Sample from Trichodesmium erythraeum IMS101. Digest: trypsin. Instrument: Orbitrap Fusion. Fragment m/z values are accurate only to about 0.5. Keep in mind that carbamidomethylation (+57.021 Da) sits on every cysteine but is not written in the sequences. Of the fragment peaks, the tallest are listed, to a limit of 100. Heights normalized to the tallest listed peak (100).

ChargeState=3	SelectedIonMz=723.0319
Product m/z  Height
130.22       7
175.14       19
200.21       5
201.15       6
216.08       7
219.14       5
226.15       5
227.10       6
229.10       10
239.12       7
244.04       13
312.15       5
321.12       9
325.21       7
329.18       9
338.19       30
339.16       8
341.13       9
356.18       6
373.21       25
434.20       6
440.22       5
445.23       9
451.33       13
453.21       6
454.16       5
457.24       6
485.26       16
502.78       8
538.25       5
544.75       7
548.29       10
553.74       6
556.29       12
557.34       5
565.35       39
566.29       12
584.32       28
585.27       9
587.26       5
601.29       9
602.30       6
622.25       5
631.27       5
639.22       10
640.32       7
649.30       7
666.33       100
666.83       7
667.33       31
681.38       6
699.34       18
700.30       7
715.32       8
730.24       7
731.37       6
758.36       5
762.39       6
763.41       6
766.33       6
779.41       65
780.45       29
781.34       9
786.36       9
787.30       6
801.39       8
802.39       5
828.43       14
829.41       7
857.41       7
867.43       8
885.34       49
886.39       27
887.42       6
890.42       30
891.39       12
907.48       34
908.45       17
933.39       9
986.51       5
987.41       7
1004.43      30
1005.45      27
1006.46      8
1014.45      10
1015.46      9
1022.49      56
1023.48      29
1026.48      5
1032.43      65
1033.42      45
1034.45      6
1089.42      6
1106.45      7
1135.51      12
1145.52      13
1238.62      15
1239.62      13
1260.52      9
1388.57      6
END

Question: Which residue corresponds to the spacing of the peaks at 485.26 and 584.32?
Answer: For a gap of 99.06, the match is valine (V), with residue mass 99.07.

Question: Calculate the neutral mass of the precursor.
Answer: A neutral mass of 2166.074 Da follows from (m/z − 1.00728) × 3.

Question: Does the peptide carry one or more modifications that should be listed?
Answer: Nope.

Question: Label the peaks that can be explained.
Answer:
y1 +R: 175.14
y2 +Y: 338.19
y3 +L: 451.33
y3²⁺: 226.15
y4 +N: 565.35
y5 +T: 666.33
y6 +L: 779.41
y7 +Q: 907.48
y8 +D: 1022.49
y9 +I: 1135.51
b4: 485.26
b5 +V: 584.32
b6 +D: 699.34
b7 +E: 828.43
b8 +G: 885.34
b9 +F: 1032.43
b10 +I: 1145.52
b11 +D: 1260.52
b12 +Q: 1388.57
y2-NH3: 321.12
y4-NH3: 548.29
y5-NH3: 649.30
y6-NH3: 762.39
y7-NH3: 890.42
b2-H2O: 229.10
b6-H2O: 681.38
b8-H2O: 867.43
b9-H2O: 1014.45
a2: 219.14
a4: 457.24
a5: 556.29
a8: 857.41
y8-H2O or a9: 1004.43
b5 M+1: 585.27
b6 M+1: 700.30
y6 M+1: 780.45
b7 M+1: 829.41
b8 M+1: 886.39
y7-NH3 M+1: 891.39
y7 M+1: 908.45
y8 M+1: 1023.48
b9 M+1: 1033.42

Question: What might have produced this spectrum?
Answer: FVTHVDEGFIDQLTNLYR (99%)

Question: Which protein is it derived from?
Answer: Methyltransferase type 11 (Tery_2053, Q113N0), residues 25 to 42.